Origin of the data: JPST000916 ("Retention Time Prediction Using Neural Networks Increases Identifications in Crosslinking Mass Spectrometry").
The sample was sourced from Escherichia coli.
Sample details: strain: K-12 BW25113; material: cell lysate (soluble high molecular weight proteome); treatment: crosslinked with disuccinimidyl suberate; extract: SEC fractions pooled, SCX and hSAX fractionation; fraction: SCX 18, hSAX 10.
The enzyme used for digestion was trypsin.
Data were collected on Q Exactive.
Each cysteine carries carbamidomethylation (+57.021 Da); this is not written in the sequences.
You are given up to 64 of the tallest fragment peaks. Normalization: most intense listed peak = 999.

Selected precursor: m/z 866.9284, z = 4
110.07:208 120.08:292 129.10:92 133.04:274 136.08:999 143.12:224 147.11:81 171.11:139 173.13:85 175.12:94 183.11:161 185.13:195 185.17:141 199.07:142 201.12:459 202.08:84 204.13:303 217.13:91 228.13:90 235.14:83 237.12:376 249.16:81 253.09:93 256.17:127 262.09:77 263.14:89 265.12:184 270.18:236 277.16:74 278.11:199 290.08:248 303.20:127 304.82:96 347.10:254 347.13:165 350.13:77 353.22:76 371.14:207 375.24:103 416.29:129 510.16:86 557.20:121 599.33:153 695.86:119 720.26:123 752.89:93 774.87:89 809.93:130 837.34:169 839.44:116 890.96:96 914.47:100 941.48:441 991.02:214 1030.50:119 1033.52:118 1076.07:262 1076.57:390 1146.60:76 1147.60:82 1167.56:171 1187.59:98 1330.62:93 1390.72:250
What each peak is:
m/z 147.11: y1 +K
m/z 204.13: y2 +G
m/z 303.20: y3 +V
m/z 416.29: y4 +I
m/z 839.44: y8
m/z 1033.52: y10 +GH
m/z 1146.60: y11 +I
m/z 1390.72: y13 +PF
m/z 695.86: y13^2
m/z 752.89: y14^2 +N
m/z 890.96: y16^2 +YL
m/z 941.48: y17^2 +T
m/z 991.02: y18^2 +V
m/z 1076.07: y20^2 +GI
m/z 837.34: b7
m/z 129.10: y1-18
m/z 371.14: b3-18
m/z 557.20: b5-18
m/z 720.26: b6-18
m/z 201.12: a2
m/z 143.12: internal IG-28
m/z 171.11: internal IG
m/z 202.08: internal NS
m/z 228.13: internal LN
m/z 235.14: internal YV-28
m/z 237.12: internal TY-28
m/z 249.16: internal YL-28
m/z 262.09: internal CE-28
m/z 263.14: internal YV
m/z 265.12: internal TY
m/z 270.18: internal GIV
m/z 277.16: internal YL
m/z 278.11: internal YN
m/z 290.08: internal CE
m/z 347.10: internal CEG
m/z 350.13: internal EGY
m/z 510.16: internal CEGY
m/z 110.07: H immonium
m/z 120.08: F immonium
m/z 133.04: C(cam) immonium
m/z 136.08: Y immonium
m/z 1076.57: y20^2+i
m/z 1147.60: y11+i
Shortlist:
1. EVCEGYVYNSIGIVTYLNPFIGHHNGDIVGK, probability 0.90
Modified residues: only the fixed ones
Calculated monoisotopic mass: 3463.6871 Da
Precursor mass error: -0.7 ppm
Backbone bonds with an ion: 14 of 30
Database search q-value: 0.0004
From protein: Aspartate ammonia-lyase (aspA, Q8XDS0)
Species: Escherichia coli
Observed mass: 3463.684 Da
Residues whose order the peaks leave open: E1-V7, Y8-I11, G12-I13, Y16-L17, P19-F20, G22-H23, H24-D27